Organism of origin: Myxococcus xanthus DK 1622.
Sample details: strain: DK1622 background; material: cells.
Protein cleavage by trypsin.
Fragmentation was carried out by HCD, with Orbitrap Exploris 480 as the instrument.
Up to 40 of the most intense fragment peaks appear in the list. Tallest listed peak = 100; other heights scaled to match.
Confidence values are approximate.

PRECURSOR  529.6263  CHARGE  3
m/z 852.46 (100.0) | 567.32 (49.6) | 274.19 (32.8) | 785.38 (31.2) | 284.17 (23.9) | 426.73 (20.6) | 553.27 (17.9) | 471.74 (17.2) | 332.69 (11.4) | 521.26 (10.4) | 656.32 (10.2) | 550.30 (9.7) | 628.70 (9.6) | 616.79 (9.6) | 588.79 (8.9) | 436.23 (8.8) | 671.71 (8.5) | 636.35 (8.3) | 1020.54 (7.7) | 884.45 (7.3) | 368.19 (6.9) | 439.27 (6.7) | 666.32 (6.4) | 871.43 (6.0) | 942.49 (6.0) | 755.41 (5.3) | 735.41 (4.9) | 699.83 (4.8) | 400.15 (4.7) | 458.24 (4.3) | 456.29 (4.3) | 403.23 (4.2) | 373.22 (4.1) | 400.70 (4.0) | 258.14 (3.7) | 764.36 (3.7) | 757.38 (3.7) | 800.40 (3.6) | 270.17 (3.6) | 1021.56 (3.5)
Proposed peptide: KAPAAQPAPGVRPEPT
Probability: 0.90
Mods: none | Matched intensity: 51% | Backbone bonds with an ion: 5 of 15 | Source protein: Acetyltransferase component of pyruvate dehydrogenase complex (pdhC, Q1D8Y6) | Position in protein: 291-306 | Organism: Myxococcus xanthus | Measured neutral mass: 1585.857 Da | Specificity: one end was not made by the enzyme
Interpreted peaks:
mz,ion
755.41,y7
852.46,y8
426.73,y8++
1020.54,y10
439.27,b5
567.32,b6
284.17,b6++
332.69,b7++
735.41,b8
550.30,b6-NH3
368.19,internal-PAAQ
636.35,internal-PGVRPE